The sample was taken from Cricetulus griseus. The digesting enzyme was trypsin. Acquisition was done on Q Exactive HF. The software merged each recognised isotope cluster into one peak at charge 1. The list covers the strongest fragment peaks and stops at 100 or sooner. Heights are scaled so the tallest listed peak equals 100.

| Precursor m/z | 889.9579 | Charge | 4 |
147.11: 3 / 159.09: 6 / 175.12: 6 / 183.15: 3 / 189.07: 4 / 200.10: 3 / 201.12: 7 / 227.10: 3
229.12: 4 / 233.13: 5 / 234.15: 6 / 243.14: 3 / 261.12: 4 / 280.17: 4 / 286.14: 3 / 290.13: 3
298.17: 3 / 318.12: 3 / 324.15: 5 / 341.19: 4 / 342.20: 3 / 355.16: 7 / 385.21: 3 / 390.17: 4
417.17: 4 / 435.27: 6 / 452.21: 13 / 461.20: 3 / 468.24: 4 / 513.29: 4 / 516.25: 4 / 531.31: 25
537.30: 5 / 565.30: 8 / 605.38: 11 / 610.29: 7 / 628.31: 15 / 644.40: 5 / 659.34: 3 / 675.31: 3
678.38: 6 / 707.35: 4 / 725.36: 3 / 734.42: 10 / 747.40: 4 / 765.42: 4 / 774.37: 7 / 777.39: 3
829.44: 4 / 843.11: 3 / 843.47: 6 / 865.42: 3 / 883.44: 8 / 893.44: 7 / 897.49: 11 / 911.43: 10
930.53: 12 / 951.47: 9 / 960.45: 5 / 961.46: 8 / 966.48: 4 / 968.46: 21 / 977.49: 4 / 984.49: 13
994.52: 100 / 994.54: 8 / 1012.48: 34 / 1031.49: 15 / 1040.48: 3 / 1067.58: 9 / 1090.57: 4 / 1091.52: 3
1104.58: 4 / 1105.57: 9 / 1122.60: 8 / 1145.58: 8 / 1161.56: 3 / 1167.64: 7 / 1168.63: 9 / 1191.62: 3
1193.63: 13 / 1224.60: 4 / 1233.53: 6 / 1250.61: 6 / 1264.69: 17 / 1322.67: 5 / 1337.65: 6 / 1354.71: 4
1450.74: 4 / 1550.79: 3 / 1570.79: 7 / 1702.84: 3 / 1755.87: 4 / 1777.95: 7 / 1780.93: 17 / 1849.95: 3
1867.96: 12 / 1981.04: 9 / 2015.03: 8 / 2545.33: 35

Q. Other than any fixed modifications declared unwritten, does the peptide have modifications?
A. None.

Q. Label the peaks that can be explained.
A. 147.11 (y1 +K); 234.15 (y2 +S); 531.31 (y5 +PSL); 644.40 (y6 +L); 930.53 (y9 +SAQ); 1067.58 (y10 +H); 1168.63 (y11 +T); 1354.71 (y12 +W); 1570.79 (y14 +SE); 1780.93 (y16 +PL); 1867.96 (y17 +S); 1981.04 (y18 +L); 2545.33 (y23); 229.12 (b2 +EV); 513.29 (b4 +QR); 628.31 (b5 +D); 725.36 (b6 +P); 911.43 (b7 +W); 1012.48 (b8 +T); 777.39 (y14-NH3^2); 1849.95 (y17-H2O); 610.29 (b5-H2O); 707.35 (b6-H2O); 893.44 (b7-H2O); 1091.52 (b9-H2O); 201.12 (a2); 883.44 (a7); 984.49 (a8); 280.17 (LSP-H2O internal); 298.17 (LSP internal); 324.15 (PPE internal); 355.16 (PEQ internal); 385.21 (SPLS internal); 417.17 (EWT internal); 452.21 (PPEQ internal); 468.24 (PEQI internal); 516.25 (LSEW internal); 565.30 (PPEQI internal); 678.38 (PPEQIL internal); 159.09 (W immonium)

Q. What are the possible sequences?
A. {"EVQRDPWTPPEQILSPLSEWTHSAQLPSLSK": "confident"}

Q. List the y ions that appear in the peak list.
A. y1, y2, y5, y6, y9, y10, y11, y12, y14, y16, y17, y18 and y23.

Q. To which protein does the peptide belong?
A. Cobl-like 1 (A0A8C2LUC7), residues 951 to 981 (shared; other genes: 2).

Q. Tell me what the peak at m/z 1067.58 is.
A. What appears at m/z 1067.58 is y10, namely the last 10 residues (HSAQLPSLSK), charge 1+.